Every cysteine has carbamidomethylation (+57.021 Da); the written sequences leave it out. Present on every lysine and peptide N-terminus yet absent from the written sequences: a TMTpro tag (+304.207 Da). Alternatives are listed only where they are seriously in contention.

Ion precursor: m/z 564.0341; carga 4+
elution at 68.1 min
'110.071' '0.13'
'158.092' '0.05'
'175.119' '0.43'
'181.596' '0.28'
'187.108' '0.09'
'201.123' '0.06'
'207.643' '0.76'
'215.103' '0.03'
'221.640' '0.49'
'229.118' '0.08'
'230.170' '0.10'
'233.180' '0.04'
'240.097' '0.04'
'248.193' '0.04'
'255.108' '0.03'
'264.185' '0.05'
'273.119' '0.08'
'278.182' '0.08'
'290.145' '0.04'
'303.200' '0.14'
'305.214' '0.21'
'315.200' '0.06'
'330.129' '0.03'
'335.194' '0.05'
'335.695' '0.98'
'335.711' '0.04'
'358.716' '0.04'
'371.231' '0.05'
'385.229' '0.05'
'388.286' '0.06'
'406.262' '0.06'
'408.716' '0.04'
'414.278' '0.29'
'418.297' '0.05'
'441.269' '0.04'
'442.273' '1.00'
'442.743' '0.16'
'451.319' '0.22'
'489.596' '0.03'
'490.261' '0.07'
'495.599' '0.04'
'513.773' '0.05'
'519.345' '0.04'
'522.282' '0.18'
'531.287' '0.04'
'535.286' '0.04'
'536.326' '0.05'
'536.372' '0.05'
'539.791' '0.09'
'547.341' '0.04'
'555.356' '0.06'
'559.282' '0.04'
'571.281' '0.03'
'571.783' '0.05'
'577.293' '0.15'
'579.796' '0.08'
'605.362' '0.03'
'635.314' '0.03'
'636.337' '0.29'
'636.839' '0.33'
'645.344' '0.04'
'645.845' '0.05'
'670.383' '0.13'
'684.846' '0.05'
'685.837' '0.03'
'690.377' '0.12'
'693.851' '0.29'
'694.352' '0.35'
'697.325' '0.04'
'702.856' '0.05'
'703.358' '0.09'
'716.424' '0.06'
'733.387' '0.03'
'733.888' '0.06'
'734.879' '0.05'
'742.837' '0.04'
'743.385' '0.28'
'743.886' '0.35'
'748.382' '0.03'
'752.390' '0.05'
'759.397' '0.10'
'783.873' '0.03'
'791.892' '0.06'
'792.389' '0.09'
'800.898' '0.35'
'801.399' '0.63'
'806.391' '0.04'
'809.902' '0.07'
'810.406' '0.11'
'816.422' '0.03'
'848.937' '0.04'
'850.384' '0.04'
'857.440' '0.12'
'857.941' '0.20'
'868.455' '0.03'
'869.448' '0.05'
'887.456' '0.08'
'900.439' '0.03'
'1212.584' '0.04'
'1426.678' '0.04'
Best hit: HLDVDLDRQS[Phospho]LSSIDR
Chance of being right: 99%
Mods: phosphorylation on S10
Formula: C85[13C]7H155N26[15N]2O35P
Monoisotopic mass: 2252.1123 Da
Error: -2.2 ppm
Bonds covered: 10 of 15
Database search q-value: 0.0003
Observed mass: 2252.107 Da
Stretches of unproven order: L6-S10, S13-I14
Identified fragments:
ion	m/z
immonium H	110.071
y1-NH3	158.092
y1	175.119
internal DV-CO	187.108
internal LS	201.123
internal DV	215.103
b1^2	221.640
internal LD	229.118
y2-NH3	273.119
b2^2	278.182
y2	290.145
intact tag	305.214
internal DVD	330.129
b3^2	335.695
b4^2	385.229
a1	414.278
b1	442.273
b5^2	442.743
y4	490.261
y9-H3PO4^2	522.282
b2	555.356
y5-H2O	559.282
y5	577.293
y10-H3PO4^2	579.796
y11-H3PO4^2	636.337
y11-H3PO4^2 M+1	636.839
b3	670.383
y6	690.377
y12-H3PO4^2	693.851
y12-H3PO4^2 M+1	694.352
b10-H3PO4^2	733.387
y12^2	742.837
y13-H3PO4^2	743.385
y13-H3PO4^2 M+1	743.886
y7-H3PO4	759.397
y14-H3PO4^2	800.898
y14-H3PO4^2 M+1	801.399
y15-H3PO4^2	857.440
y15-H3PO4^2 M+1	857.941
y8-H3PO4	887.456

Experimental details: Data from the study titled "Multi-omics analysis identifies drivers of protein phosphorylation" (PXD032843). The sample is from Mus musculus. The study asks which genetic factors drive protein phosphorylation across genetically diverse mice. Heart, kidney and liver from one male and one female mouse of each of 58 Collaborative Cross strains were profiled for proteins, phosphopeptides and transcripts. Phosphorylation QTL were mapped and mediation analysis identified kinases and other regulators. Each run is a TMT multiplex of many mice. Sample conditions: strain: Collaborative Cross strains (mixed in multiplex); material: heart; treatment: fasted 6 hours; extract: Fe-NTA phosphopeptide enrichment; multiplexed samples: male and female mice of 58 Collaborative Cross strains plus pooled reference. The digesting enzyme was trypsin. Precursors were fragmented using HCD.